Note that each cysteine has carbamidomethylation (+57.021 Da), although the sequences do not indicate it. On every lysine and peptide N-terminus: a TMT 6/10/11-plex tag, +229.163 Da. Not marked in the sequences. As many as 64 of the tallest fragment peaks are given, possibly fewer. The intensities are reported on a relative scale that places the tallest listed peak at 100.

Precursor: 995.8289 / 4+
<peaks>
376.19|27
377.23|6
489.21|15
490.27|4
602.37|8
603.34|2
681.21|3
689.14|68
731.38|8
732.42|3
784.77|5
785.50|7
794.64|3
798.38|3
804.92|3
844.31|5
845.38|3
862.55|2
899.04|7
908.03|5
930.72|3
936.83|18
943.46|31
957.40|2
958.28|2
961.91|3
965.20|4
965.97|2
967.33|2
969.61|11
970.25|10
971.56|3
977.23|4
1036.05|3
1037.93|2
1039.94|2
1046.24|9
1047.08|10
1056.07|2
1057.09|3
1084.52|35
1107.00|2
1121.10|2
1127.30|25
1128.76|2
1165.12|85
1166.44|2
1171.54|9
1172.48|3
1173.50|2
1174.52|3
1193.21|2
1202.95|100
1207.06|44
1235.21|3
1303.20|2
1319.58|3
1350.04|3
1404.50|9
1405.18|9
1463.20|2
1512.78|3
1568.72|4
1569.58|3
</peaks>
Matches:
1. GAPIIPVAAKPGGPEAPETEAPQGISELIELLK [0.99]
Chemical formula: C173[13C]12H306N39[15N]3O53
Monoisotopic mass: 3979.2854 Da
Bonds covered: 11 of 32
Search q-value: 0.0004
Protein: Selenocysteine-specific elongation factor (Eefsec, Q9JHW4)
Location: 164-196
Protein's organism: Mus musculus
Precursor neutral mass: 3979.286 Da
Interpreted peaks:
<peaks>
376.19|27 (y1)
377.23|6 (y1+i)
489.21|15 (y2)
490.27|4 (y2+i)
602.37|8 (y3)
603.34|2 (y3+i)
681.21|3 (b5)
689.14|68 (b10^2)
731.38|8 (y4)
732.42|3 (y4+i)
784.77|5 (unknown)
785.50|7 (unknown)
794.64|3 (unknown)
798.38|3 (unknown)
804.92|3 (unknown)
844.31|5 (unknown)
845.38|3 (unknown)
862.55|2 (unknown)
899.04|7 (unknown)
908.03|5 (unknown)
930.72|3 (unknown)
936.83|18 (unknown)
943.46|31 (b16^2)
957.40|2 (unknown)
958.28|2 (unknown)
961.91|3 (unknown)
965.20|4 (unknown)
965.97|2 (unknown)
967.33|2 (unknown)
969.61|11 (unknown)
970.25|10 (unknown)
971.56|3 (unknown)
977.23|4 (unknown)
1036.05|3 (unknown)
1037.93|2 (unknown)
1039.94|2 (unknown)
1046.24|9 (unknown)
1047.08|10 (b18-H2O^2)
1056.07|2 (unknown)
1057.09|3 (unknown)
1084.52|35 (y18^2)
1107.00|2 (unknown)
1121.10|2 (unknown)
1127.30|25 (unknown)
1128.76|2 (unknown)
1165.12|85 (unknown)
1166.44|2 (unknown)
1171.54|9 (b20^2)
1172.48|3 (unknown)
1173.50|2 (unknown)
1174.52|3 (unknown)
1193.21|2 (unknown)
1202.95|100 (unknown)
1207.06|44 (b21^2)
1235.21|3 (unknown)
1303.20|2 (unknown)
1319.58|3 (unknown)
1350.04|3 (unknown)
1404.50|9 (b25^2)
1405.18|9 (unknown)
1463.20|2 (unknown)
1512.78|3 (unknown)
1568.72|4 (unknown)
1569.58|3 (unknown)
</peaks>

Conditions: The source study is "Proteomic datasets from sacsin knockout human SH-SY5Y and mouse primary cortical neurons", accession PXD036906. This sample is of Mus musculus origin. The sample was digested using trypsin. These are CID spectra. Fragment m/z values are accurate only to about 0.5.